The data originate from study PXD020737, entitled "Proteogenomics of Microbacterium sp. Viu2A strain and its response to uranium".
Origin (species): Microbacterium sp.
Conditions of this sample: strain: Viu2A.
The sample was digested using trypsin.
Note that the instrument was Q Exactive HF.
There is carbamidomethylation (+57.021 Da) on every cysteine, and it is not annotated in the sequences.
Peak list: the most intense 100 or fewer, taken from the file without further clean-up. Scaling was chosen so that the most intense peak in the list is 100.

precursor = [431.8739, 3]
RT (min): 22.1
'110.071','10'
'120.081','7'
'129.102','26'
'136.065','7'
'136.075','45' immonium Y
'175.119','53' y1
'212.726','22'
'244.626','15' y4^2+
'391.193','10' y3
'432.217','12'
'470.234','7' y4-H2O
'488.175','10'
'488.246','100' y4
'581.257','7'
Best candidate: QDGKDYVPTDR [90%]
Modifications: none
Elemental formula: C54H84N16O21
Error: +0.1 ppm
Share of listed intensity explained: 70%
Cleavages seen: 3 of 10
Order not shown by the fragments: Q1-V7, T9-D10